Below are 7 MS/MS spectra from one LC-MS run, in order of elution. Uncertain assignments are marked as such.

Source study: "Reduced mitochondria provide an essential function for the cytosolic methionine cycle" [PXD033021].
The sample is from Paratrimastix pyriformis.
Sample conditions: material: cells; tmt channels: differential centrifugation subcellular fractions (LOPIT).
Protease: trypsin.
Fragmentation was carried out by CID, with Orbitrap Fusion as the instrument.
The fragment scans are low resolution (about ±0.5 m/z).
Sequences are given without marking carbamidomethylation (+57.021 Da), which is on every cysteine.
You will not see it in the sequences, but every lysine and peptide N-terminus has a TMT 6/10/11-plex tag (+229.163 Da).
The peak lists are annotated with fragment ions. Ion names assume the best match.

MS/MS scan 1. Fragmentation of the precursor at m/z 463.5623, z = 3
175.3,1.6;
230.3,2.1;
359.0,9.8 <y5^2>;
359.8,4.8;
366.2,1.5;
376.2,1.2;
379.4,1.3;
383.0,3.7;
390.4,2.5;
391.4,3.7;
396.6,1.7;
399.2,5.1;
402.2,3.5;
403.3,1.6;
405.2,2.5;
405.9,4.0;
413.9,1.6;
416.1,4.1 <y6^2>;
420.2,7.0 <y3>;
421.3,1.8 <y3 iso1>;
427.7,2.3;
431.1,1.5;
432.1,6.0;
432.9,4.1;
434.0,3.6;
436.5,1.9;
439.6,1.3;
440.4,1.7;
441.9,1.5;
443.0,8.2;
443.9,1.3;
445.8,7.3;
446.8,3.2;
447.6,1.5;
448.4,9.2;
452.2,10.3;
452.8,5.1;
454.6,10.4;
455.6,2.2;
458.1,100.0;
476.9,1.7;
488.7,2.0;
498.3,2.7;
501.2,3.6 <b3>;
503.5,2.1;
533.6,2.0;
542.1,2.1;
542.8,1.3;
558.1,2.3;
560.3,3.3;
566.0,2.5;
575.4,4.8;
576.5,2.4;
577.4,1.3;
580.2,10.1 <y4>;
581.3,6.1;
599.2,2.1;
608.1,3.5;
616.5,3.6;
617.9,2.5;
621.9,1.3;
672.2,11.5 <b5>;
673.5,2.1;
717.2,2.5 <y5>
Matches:
1. TAVGNHCNMR, probable, 85%
2. other, outside chance, 15%

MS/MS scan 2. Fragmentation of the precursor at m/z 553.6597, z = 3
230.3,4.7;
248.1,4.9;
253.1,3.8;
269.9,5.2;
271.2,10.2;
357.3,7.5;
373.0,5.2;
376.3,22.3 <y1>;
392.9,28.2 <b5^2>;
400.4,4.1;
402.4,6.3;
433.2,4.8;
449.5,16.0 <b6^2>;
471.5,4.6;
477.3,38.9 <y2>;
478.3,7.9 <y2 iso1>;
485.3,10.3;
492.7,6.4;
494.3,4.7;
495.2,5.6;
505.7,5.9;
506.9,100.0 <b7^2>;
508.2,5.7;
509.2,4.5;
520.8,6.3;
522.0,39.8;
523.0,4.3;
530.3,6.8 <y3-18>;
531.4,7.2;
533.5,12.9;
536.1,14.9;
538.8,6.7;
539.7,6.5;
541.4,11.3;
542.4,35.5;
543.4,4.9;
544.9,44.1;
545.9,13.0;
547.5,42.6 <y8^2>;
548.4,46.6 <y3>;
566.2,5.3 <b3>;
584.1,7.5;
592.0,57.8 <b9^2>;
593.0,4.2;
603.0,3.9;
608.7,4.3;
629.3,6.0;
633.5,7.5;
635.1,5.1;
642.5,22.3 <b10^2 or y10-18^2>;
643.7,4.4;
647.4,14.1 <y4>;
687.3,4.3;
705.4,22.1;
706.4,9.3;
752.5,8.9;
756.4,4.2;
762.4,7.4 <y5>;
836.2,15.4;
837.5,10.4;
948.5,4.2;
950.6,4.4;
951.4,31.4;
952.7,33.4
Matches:
1. QAHFALDVATK, secure, 98%

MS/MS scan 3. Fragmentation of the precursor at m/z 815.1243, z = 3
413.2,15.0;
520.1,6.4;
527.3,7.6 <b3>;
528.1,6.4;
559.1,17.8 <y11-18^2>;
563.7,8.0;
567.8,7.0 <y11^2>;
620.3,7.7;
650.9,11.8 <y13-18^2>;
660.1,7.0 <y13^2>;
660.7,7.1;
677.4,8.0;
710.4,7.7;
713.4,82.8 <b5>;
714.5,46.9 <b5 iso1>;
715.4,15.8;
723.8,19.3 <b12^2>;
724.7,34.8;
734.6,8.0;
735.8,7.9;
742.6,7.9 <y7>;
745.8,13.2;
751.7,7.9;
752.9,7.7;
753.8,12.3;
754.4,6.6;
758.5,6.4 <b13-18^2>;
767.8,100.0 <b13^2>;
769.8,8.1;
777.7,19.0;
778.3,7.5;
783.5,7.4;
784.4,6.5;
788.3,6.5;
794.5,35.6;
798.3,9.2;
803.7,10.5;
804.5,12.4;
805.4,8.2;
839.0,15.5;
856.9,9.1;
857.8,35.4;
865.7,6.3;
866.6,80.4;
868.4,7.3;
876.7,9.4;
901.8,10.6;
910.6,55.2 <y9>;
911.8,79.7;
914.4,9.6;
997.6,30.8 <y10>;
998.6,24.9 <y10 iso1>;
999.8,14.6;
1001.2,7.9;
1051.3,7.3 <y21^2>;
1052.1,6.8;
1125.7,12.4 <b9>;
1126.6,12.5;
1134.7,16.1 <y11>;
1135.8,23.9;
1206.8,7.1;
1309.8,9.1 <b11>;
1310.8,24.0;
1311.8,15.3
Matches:
1. ILAADPEADLAHSPAVAQVAVR, favoured, 80%
2. other, outside chance, 20%

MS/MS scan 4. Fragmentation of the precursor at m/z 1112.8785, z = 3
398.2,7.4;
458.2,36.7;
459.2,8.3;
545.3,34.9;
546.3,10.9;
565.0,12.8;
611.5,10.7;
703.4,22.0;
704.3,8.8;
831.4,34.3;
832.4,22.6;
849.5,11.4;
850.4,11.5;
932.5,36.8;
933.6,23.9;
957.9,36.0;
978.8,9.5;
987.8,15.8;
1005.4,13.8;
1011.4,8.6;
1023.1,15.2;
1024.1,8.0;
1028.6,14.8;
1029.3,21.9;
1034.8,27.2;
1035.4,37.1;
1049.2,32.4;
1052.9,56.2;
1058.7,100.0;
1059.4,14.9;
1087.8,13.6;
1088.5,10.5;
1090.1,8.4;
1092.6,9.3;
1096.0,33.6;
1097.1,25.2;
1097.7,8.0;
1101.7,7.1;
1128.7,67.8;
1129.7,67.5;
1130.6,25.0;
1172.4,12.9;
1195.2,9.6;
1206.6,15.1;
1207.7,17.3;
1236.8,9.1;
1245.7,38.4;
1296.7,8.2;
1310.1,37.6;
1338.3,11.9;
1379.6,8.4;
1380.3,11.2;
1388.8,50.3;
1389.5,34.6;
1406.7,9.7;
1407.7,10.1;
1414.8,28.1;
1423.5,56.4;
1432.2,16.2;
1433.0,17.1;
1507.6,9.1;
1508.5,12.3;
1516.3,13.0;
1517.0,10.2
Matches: no peptide assigned

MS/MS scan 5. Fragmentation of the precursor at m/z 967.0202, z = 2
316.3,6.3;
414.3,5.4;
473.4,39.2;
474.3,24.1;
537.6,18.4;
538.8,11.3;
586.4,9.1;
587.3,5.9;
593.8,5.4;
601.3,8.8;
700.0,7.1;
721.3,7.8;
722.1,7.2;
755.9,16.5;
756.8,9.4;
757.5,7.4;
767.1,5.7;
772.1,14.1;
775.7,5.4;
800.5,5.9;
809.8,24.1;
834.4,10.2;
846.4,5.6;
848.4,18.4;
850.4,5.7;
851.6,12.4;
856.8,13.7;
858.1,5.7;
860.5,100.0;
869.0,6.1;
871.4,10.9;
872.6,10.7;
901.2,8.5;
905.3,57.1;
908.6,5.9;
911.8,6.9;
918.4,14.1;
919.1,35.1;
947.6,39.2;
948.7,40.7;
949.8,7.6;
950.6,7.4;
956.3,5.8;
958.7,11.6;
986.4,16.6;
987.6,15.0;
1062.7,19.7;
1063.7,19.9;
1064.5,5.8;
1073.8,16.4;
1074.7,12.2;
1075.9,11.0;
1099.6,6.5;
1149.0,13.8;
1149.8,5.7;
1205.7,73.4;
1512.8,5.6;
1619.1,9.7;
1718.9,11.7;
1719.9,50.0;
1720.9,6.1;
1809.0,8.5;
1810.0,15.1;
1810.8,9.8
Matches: unknown

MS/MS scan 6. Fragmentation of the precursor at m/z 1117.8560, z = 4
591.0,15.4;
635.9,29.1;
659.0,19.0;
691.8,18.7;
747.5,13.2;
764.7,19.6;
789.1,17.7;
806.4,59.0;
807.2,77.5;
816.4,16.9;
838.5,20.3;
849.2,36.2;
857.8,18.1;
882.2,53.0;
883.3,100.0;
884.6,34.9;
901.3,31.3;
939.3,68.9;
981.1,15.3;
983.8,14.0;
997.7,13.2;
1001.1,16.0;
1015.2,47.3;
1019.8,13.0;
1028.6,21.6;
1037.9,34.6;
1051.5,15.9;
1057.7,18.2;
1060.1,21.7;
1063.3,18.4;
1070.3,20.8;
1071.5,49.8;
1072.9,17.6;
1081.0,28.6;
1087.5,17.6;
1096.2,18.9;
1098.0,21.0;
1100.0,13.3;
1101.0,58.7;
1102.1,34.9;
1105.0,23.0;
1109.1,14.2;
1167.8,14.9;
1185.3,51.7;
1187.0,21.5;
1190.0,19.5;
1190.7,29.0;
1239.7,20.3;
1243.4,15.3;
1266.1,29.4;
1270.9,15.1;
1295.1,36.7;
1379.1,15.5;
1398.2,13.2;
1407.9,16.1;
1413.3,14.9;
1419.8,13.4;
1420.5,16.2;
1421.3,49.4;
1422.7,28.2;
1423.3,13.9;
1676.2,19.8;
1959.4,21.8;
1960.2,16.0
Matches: not identified

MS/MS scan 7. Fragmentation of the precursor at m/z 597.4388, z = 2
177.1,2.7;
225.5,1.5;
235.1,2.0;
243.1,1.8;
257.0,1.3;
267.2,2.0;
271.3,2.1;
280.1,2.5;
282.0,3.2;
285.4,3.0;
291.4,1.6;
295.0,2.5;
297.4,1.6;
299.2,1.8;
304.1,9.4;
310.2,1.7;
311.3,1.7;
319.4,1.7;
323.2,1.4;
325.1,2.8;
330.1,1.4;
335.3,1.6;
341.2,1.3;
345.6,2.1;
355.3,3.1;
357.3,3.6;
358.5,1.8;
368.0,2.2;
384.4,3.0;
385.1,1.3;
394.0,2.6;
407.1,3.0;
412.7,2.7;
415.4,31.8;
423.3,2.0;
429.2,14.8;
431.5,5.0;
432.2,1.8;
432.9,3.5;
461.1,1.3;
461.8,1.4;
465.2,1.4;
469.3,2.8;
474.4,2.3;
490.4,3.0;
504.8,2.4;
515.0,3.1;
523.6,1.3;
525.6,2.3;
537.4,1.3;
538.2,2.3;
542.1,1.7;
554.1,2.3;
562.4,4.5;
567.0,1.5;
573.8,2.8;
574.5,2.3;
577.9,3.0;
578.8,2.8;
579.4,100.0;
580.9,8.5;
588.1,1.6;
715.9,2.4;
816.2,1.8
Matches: unknown